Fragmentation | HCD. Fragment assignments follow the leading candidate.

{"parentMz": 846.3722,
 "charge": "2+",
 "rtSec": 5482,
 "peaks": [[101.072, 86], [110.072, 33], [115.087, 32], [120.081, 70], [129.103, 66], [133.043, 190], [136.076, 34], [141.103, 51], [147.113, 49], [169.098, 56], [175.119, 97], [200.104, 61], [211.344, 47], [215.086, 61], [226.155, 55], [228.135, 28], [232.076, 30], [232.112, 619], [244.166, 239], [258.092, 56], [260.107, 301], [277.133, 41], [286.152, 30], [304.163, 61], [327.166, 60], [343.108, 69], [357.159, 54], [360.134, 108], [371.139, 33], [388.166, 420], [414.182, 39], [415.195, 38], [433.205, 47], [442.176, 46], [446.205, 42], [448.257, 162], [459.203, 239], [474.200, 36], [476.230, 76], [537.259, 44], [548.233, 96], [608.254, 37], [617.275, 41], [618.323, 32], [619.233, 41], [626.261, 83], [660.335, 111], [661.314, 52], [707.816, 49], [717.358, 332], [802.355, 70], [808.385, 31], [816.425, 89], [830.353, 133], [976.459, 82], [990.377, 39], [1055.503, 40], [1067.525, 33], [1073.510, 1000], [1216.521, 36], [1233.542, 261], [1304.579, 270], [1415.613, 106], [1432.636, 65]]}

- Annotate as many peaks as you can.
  {"immonium Q": 101.07, "immonium F": 120.08, "y1-H2O": 129.10, "a1": 133.04, "y1": 147.11, "internal-QA": 200.10, "y2-H2O": 226.16, "internal-VQ": 228.14, "internal-AC(+57.02)": 232.08, "a2": 232.11, "y2": 244.17, "internal-C(+57.02)P": 258.09, "b2": 260.11, "internal-PC(+57.02)V": 357.16, "internal-QAC(+57.02)": 360.13, "b3-NH3": 371.14, "b3": 388.17, "internal-PC(+57.02)VG": 414.18, "b4-NH3": 442.18, "y4": 448.26, "b4": 459.20, "y10++": 537.26, "y11++": 617.28, "b5": 619.23, "internal-PC(+57.02)VGPD": 626.26, "y6": 660.34, "y13-H2O++": 707.82, "y7": 717.36, "y8": 816.43, "y9": 976.46, "y10-H2O": 1055.50, "y10": 1073.51, "y11-NH3": 1216.52, "y11": 1233.54, "y12": 1304.58, "y13-NH3": 1415.61, "y13": 1432.64}

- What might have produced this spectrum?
  C(+57.02)VQAC(+57.02)PC(+57.02)VGPDGFPK, 0.99

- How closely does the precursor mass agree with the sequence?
  m/z calculated: 846.3706. Resulting error: +1.9 ppm.

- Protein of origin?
  Mucin-5B (MUC5B, Q9HC84), residues 5408 to 5422.

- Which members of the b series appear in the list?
  b2, b3, b4 and b5.